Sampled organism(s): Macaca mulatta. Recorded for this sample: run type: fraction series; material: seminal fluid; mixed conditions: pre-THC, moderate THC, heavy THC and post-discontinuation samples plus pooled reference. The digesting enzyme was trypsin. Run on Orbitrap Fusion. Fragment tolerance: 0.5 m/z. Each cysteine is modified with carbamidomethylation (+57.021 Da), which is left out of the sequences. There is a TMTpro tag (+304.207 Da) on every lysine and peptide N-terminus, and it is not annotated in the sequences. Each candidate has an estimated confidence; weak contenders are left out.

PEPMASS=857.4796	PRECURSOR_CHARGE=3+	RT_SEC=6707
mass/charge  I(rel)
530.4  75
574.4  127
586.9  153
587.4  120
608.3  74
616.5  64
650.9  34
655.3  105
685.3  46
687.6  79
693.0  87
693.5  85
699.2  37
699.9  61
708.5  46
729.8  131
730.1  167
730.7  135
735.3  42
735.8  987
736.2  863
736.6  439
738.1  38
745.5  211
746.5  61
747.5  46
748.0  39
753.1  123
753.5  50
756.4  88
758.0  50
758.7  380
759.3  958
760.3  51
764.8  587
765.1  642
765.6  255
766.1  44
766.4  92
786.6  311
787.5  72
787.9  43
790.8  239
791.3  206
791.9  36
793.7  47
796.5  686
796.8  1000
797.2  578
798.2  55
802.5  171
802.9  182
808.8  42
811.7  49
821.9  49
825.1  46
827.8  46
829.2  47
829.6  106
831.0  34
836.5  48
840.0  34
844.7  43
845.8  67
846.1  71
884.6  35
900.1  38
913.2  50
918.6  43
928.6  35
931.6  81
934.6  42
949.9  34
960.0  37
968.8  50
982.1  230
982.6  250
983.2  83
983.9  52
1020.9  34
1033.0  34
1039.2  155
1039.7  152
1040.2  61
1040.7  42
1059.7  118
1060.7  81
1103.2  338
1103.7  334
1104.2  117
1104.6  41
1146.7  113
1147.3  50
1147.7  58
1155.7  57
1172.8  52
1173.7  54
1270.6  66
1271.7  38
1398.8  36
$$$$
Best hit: LVVEWQLQDDKNQSLF, probability 0.90
Modifications: only the fixed ones
Chemical formula: C105[13C]14H186N24[15N]4O34
Calculated monoisotopic mass: 2569.4037 Da
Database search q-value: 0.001
Observed mass: 2569.417 Da
Explained peaks: b13(2+) (1103.2) | b11(2+) (982.1) | b4 (745.5) | b12(2+) (1039.2) | b6 (1059.7) | b14(2+) (1146.7) | y10(2+) (756.4) | b5 (931.6) | b6 13C (1060.7) | y5 (608.3) | y8 (1270.6) | b3 (616.5) | b4 13C (746.5) | b7 (1172.8) | y8 13C (1271.7)